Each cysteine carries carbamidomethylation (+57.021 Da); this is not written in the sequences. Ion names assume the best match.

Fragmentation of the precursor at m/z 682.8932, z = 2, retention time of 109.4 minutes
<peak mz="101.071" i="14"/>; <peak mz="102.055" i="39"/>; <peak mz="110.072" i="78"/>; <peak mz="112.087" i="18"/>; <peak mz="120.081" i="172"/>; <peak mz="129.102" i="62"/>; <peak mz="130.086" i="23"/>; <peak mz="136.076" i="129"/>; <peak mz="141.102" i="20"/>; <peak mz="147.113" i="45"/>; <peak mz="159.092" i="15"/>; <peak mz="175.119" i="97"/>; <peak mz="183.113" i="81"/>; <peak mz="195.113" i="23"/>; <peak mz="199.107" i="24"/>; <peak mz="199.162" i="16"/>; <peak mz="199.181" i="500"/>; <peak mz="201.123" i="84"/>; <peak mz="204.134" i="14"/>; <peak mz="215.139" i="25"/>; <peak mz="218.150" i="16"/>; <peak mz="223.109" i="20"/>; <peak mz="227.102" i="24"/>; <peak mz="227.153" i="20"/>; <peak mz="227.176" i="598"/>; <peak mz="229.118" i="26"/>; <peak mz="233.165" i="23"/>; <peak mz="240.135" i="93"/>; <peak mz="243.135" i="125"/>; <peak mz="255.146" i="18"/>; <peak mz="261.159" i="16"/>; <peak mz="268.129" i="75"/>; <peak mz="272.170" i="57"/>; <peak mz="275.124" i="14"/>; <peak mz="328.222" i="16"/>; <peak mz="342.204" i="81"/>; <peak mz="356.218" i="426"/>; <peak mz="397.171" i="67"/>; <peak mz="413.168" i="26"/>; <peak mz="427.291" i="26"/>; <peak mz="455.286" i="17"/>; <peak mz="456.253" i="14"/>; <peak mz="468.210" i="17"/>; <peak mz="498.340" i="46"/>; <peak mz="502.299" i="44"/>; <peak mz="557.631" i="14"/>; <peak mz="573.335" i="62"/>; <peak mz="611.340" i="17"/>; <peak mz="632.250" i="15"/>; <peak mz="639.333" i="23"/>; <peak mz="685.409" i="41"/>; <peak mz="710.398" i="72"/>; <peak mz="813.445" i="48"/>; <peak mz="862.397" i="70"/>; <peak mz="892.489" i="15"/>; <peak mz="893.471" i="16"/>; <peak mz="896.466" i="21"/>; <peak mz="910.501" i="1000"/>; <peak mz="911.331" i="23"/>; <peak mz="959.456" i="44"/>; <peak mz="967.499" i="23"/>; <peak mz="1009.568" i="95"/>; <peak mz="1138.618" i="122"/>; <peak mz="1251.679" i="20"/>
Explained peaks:
102.055  E immonium
112.087  R-17 immonium
175.119  y1
199.107  internal PE-28
199.181  a2
201.123  internal EV-28
215.139  internal LE-28
227.102  internal PE
227.176  b2
229.118  internal EV
243.135  internal LE
255.146  y2-17
272.170  y2
328.222  a3
342.204  internal LEV
356.218  b3
413.168  internal PEGE
427.291  a4
455.286  b4
498.340  y4
639.333  internal PEGELL
813.445  y7
892.489  y8-18
893.471  y8-17
910.501  y8
1009.568  y9
1138.618  y10
Peptide: ILEVPEGELLPR - confident, 99%
Mods: none
Elemental formula: C62H105N15O19
Error: +0.5 ppm
Matched intensity: 70%
Cleavages seen: 7 of 11
Residues the ladder does not order: E6-E8

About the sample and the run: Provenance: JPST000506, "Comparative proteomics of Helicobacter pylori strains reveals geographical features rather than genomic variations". The enzyme used for digestion was trypsin.